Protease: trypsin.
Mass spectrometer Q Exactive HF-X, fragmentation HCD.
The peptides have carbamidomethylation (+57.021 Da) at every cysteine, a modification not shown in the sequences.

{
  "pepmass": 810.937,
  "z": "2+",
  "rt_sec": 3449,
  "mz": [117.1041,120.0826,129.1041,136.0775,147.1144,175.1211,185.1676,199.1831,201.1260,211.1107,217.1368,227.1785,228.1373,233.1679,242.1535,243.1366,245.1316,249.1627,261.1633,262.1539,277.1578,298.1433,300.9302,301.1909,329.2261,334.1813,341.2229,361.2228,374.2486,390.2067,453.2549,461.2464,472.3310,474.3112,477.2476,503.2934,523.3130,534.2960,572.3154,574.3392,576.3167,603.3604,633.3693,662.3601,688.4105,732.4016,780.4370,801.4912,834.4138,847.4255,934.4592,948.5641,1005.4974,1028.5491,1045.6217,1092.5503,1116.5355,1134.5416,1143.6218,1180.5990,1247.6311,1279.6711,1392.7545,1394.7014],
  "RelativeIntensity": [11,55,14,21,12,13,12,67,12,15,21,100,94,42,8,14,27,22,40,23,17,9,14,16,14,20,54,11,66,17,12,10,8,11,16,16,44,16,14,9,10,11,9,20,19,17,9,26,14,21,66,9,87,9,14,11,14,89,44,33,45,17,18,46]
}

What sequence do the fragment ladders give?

The precursor sits at m/z 810.937 with charge 2+, so the neutral mass is 1619.859 Da.

y ladder, starting at 19.018 for water plus a proton, read from the C-terminus:
y1 175.1211: +156.1033 = R
y2 262.1539: +87.0328 = S
y3 361.2228: +99.0689 = V
y4 474.3112: +113.0884 = L/I
y6 732.4016: +258.0904 = maybe E + E
y7 847.4255: +115.0239 = D
y8 934.4592: +87.0337 = S
y9 1005.4974: +71.0382 = A
y10 1134.5416: +129.0442 = E
y11 1247.6311: +113.0895 = L/I
y12 1394.7014: +147.0703 = F
Interval from the last y ion to the full peptide (MH+): 226.17 = maybe L/I + L/I

Reading the b ions from the N-terminus, with a proton (1.007) as the start:
b2 227.1785: +226.1712 = maybe L/I + L/I
b3 374.2486: +147.0701 = F

Combined: <226.1712>FLEASD<258.0904>LVSR. These steps give only the mass of each gap. Any L could be I.

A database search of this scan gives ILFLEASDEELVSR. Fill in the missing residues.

- IL: calculated 226.168, observed 226.1712
- EE: calculated 258.085, observed 258.0904
The whole peptide comes to 1619.841 Da, against 1619.859 measured.

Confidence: 99%
Labelled peaks:
120.0826: imm. F
175.1211: y_1
199.1831: a_2
227.1785: b_2
233.1679: internal LF-CO
243.1366: internal LE
261.1633: internal LF
262.1539: y_2
361.2228: y_3
374.2486: b_3
390.2067: internal FLE
461.2464: internal FLEA
474.3112: y_4
503.2934: internal LFLE
732.4016: y_6
847.4255: y_7
934.4592: y_8
1005.4974: y_9
1116.5355: y_10-H2O
1134.5416: y_10
1247.6311: y_11
1394.7014: y_12